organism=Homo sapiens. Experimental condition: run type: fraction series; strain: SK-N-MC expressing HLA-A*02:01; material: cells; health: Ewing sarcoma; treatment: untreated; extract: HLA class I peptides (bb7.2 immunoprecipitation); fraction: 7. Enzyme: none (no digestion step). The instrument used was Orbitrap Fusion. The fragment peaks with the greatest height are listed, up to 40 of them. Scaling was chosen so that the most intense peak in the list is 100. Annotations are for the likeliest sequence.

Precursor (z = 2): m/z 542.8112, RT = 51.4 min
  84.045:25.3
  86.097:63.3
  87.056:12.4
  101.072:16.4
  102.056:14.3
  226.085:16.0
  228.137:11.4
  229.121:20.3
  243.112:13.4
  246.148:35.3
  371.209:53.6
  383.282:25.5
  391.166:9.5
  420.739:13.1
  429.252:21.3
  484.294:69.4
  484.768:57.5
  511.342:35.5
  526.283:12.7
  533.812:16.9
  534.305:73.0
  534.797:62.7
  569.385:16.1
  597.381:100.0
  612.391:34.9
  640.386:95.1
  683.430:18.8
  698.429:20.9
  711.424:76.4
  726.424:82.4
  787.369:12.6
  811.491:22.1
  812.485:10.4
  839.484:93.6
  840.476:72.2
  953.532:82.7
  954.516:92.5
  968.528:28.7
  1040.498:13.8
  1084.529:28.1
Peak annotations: y2 +NL at 246.148, b3 +RIL at 383.282, b4 +Q at 511.342, b5 +E at 640.386, b6 +A at 711.424, b7 +Q at 839.484, b8 +N at 953.532, y2-H2O at 228.137, y2-NH3 at 229.121, a5 at 612.391, a6 at 683.430, a7 at 811.491, parent-H2O^2+ at 533.812, parent-NH3^2+ at 534.305, immonium E-H2O at 84.045, immonium L/I at 86.097, immonium N at 87.056, immonium Q at 101.072, immonium E at 102.056
Peptide candidates: {"RILQEAQNL": "99%"}
Molecular formula: C46H81N15O15
Precursor error: +3.9 ppm
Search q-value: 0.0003
Protein match: Cell division cycle 5-like protein (CDC5L, Q99459)
Stretches of unproven order: R1-L3
Likely co-fragmented peptide: RVDIIENQV/2 at m/z 543.30, with b3 at 371.209, b4 at 484.294, b5 at 597.381, b6 at 726.424, b8 at 968.528